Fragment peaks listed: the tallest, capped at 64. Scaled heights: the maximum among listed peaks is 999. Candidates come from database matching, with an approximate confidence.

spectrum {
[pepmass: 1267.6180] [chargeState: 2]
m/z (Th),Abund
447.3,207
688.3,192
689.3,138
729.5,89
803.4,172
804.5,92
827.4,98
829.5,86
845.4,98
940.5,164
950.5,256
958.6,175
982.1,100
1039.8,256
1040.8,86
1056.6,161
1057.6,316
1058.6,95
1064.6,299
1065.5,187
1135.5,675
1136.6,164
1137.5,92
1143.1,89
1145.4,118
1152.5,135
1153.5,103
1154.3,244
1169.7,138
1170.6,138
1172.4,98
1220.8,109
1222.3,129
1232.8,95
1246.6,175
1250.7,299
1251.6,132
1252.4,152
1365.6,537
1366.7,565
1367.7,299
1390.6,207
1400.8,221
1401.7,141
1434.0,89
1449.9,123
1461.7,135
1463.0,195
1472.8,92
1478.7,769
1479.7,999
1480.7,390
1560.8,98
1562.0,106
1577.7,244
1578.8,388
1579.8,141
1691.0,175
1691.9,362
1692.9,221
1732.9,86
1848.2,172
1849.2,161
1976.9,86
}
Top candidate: DISEENGVLVLTEANFDGAIADNK - fairly confident
Modified residues: none
Elemental formula: C108H172N28O42
Calculated mass: 2533.2184 Da
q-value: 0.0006
Neutral mass: 2533.221 Da
Termini: one end was not made by the enzyme
Stretches of unproven order: D1-V8, T12-E13, D17-I20, A21-K24
Annotated peaks:
447.3,y4
688.3,b6 or y7
803.4,y8
804.5,y8 M+1
827.4,b8-17
940.5,b9-17
950.5,y9
1056.6,b10
1064.6,y10
1065.5,y10 M+1
1135.5,y11
1136.6,y11 M+1
1152.5,b11-17
1153.5,b11-17 M+1
1169.7,b11
1246.6,y12-18
1365.6,y13
1366.7,y13 M+1
1461.7,y14-17
1478.7,y14
1560.8,y15-17
1562.0,y15-17 M+1
1577.7,y15
1691.0,y16

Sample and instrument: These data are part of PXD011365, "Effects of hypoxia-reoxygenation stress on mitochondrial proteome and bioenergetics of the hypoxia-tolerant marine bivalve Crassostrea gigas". Sample from Magallana gigas. Recorded for this sample: material: gill mitochondria; extract: phosphoprotein-enriched mitochondrial proteins. enzyme=trypsin. Fragments were measured at unit resolution, so match them within 0.5 m/z.